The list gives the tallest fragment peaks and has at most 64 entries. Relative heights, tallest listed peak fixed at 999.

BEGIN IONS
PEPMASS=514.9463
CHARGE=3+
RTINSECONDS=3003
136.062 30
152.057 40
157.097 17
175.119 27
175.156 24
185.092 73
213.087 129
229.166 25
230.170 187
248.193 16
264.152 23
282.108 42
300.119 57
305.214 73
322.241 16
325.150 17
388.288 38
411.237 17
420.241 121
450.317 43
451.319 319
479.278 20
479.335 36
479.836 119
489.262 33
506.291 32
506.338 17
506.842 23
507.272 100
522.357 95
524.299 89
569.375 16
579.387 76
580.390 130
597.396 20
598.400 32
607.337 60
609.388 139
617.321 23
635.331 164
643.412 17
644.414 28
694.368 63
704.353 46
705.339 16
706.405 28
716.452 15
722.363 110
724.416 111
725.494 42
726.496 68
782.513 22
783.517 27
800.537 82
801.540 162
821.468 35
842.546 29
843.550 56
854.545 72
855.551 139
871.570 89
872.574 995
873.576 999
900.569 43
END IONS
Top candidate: (tmtpro)-DSQSPDSAK(tmtpro)
Conf.: 0.99
Chemical formula: C52[13C]14H109N13[15N]4O24; Intensity explained: 29%; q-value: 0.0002; Stretches of unproven order: none
Ion assignments:
451.319	y1
522.357	y2
609.388	y3
724.416	y4
821.468	y5
411.237	y5^2
420.241	b1
507.272	b2
635.331	b3
722.363	b4
706.405	y4-18
489.262	b2-18
617.321	b3-18
704.353	b4-18
705.339	b4-17
479.278	a2
607.337	a3
694.368	a4
282.108	internal SPD-18
300.119	internal SPD
305.214	intact tag

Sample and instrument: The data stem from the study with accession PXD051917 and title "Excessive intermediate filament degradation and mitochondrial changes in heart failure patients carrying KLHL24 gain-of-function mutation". Organism(s): Homo sapiens. Proteins were digested with trypsin. Tandem mass spectra were obtained on Orbitrap Exploris 480 by means of HCD fragmentation.